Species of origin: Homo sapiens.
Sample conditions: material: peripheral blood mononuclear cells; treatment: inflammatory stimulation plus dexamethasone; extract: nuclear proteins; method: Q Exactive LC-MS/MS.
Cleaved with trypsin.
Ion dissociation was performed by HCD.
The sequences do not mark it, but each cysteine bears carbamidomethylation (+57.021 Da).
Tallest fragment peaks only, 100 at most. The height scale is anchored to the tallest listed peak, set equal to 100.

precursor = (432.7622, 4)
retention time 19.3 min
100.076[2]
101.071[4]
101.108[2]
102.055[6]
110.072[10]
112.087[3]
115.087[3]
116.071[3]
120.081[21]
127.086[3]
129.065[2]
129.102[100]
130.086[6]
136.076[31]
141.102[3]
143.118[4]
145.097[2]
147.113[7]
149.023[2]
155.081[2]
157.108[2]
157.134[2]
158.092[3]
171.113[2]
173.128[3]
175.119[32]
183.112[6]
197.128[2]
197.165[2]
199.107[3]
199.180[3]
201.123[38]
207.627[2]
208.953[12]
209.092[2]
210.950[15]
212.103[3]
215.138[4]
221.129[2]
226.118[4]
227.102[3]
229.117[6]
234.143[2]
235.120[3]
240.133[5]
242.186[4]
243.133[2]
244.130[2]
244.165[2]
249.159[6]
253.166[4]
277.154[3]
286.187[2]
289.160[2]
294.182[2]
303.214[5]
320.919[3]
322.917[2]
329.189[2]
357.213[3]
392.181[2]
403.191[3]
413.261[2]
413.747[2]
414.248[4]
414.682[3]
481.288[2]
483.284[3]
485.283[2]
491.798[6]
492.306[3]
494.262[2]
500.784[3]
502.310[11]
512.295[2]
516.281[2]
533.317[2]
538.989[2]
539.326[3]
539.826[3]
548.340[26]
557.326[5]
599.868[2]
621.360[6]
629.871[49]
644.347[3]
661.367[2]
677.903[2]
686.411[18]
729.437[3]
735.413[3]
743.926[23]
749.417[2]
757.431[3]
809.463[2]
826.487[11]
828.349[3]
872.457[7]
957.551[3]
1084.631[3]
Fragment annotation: y1 175.119, y2 303.214, y4 502.310, y6 729.437, y7 826.487, y7(2+) 413.747, y8(2+) 491.798, y9(2+) 548.340, y10(2+) 629.871, y11(2+) 686.411, y12(2+) 743.926, y13(3+) 538.989, b2 242.186, b3 357.213, b9(2+) 557.326, y1-18 157.108, y1-17 158.092, y2-17 286.187, y3-18 413.261, y3-17 414.248, y3-17(2+) 207.627, y4-17 485.283, y7-17 809.463, y8-17(2+) 483.284, y9-17(2+) 539.826, y10-17(2+) 621.360, y11-17(2+) 677.903, y12-17(2+) 735.413, internal DLY 392.181, internal IRPN 481.288, imm(Q) 101.071, imm(K) 101.108, imm(R-17) 112.087, imm(Y) 136.076, y13(3+) iso1 539.326
Leading candidate: LKDLYIRPNIAQKR
Conf.: 99%
Alternatives: none in contention
Mods: none
Molecular formula: C78H134N24O20
Precursor error: -0.5 ppm
Bond coverage: 12 of 13
Protein's organism: Homo sapiens
Precursor neutral mass: 1727.020 Da
Residues the ladder does not order: A11-Q12